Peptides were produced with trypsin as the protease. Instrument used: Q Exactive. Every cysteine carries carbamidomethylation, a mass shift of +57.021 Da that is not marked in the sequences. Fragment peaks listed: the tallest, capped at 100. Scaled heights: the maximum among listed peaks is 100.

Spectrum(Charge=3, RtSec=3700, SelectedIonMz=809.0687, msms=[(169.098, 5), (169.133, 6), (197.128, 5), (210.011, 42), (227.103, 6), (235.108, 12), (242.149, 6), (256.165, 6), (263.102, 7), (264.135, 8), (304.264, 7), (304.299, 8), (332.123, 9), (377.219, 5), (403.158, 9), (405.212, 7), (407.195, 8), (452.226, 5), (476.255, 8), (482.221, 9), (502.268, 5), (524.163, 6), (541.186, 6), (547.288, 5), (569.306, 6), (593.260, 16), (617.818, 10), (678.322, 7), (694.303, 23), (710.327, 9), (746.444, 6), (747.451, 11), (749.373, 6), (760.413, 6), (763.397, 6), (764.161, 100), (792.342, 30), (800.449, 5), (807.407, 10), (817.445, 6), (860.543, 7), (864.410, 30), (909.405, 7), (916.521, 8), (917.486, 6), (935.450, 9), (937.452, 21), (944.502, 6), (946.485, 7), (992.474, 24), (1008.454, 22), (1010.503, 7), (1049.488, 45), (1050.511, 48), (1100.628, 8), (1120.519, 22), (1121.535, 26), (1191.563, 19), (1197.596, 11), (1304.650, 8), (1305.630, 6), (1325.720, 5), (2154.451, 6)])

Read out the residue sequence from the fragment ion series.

The uncharged mass of the precursor at m/z 809.0687 (3+) is 2424.184 Da.

Beginning at water plus a proton (19.018), read the y ions from the C-terminus:
y 407.195: +388.177 = unidentified residues
y 593.260: +186.065 = a gap (could be W, or A + D, or E + G, in either order)
y 694.303: +101.043 = T
y 807.407: +113.104 = L/I
y 864.410: +57.003 = G
y 935.450: +71.040 = A
y 992.474: +57.024 = G
y 1049.488: +57.014 = G
y 1120.519: +71.031 = A
y 1191.563: +71.044 = A
y 1304.650: +113.087 = L/I
Beyond the last y ion, up to the whole peptide (MH+): 1120.54 = unidentified residues

Reading the b ions from the N-terminus, with a proton (1.007) as the start:
b 242.149: +241.142 = a gap (could be L/I + Q, in either order)
b 405.212: +163.063 = Y
b 476.255: +71.043 = A
b 547.288: +71.033 = A
b 678.322: +131.034 = M
b 749.373: +71.051 = A
b 909.405: +160.032 = C(+57.02)
b 1008.454: +99.049 = V
b 1121.535: +113.081 = L/I

So far the sequence reads [241.142]YAAMACVLLAAGGAGLT[186.065][388.177], with masses in place of the unread parts. Mass does not tell L from I, so L stands for either.

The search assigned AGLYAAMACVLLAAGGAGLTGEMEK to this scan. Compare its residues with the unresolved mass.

241.142: AGL, 241.143 by calculation
186.065: GE, 186.064 by calculation
388.177: MEK, 388.178 by calculation
The whole peptide comes to 2424.185 Da, against 2424.184 measured.

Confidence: near certain, 99%
Ion assignments:
y11 1049.488
y8 864.410
b11 1121.535
y10 992.474
y6 694.303
b10 1008.454
y12 1120.519
y13 1191.563
y5 593.260
y7 807.407
y9 935.450
b5 476.255
y3 407.195
y14 1304.650
b9 909.405
b4 405.212
b7 678.322
b3 242.149
int LAA 256.165
b8 749.373
b6 547.288
a4 377.219